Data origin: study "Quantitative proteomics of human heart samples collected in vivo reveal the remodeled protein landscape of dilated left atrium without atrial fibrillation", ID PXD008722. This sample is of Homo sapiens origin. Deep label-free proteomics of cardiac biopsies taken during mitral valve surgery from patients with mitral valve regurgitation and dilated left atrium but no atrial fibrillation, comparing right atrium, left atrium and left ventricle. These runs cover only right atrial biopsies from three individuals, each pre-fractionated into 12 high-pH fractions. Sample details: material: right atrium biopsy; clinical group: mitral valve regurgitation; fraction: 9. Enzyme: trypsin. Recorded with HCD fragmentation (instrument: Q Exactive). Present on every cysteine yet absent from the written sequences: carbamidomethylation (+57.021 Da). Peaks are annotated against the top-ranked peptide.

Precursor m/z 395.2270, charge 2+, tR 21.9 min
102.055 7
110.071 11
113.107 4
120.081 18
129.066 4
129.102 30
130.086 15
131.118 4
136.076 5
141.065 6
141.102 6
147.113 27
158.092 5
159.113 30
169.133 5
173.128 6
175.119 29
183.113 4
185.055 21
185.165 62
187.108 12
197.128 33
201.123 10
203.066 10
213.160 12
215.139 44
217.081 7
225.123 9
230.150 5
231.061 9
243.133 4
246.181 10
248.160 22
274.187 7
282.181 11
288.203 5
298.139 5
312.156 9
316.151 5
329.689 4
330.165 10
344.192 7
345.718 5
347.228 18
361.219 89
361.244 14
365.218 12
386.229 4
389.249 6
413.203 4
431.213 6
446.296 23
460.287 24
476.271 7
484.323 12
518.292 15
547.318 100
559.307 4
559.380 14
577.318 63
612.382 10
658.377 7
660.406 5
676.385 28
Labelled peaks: 102.055 (a1), 158.092 (y1-NH3), 175.119 (y1), 215.139 (a2), 225.123 (b2-H2O), 243.133 (b2), 274.187 (y2), 312.156 (b3-H2O), 330.165 (b3), 344.192 (y3-NH3), 361.219 (y3), 460.287 (y4), 547.318 (y5), 660.406 (y6)
Putative peptide: ELSVSVR
Match confidence: 0.99
Modified residues: none
Molecular formula: C33H60N10O12
Calculated mass: 788.4392 Da
Error: +0.3 ppm
Matched intensity: 34%
Bonds covered: 6 of 6
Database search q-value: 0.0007
From protein: Utrophin (UTRN, P46939)
Residues: 565-571
Species: Homo sapiens
Precursor neutral mass: 788.439 Da
Residues whose order the peaks leave open: none